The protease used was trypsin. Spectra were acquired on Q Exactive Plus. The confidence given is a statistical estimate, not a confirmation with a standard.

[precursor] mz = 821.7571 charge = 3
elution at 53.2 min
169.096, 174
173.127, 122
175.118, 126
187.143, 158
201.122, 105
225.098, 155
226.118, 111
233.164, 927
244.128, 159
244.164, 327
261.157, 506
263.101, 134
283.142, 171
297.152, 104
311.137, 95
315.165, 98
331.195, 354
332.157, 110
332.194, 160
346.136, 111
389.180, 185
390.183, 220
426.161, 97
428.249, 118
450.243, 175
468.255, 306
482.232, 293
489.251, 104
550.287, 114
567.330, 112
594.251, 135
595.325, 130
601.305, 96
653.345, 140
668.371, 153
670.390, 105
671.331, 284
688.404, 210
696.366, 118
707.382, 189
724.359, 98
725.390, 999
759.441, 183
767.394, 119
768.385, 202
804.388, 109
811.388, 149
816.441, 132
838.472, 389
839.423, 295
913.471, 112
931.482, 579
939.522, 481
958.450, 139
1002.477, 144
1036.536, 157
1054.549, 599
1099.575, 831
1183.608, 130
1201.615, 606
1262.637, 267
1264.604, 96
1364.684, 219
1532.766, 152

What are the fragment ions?
int PA 169.096, int TV-CO 173.127, int TV 201.122, int HS 225.098, y4-NH3++ 226.118, a2 233.164, int DK 244.128, y2 244.164, b2 261.157, int FD 263.101, int YF-CO 283.142, int YF 311.137, int ADK 315.165, y3 331.195, int PAY 332.157, b3 332.194, int YFD 426.161, int IADK 428.249, y4-H2O 450.243, y4 468.255, b11++ 550.287, y5 567.330, int PAYFD 594.251, y11++ 601.305, y6 668.371, b6-H2O 670.390, b6 688.404, y7-H2O 707.382, y7 725.390, b7 759.441, b15-H2O++ 804.388, y8 838.472, b9-H2O 913.471, b9 931.482, y9 939.522, y10-H2O 1036.536, y10 1054.549, b11 1099.575, y11-H2O 1183.608, y11 1201.615, b12 1262.637, y12 1364.684, y14 1532.766

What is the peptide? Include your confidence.
FIADKLAGDPAYFDTLGTVHSPK, 99%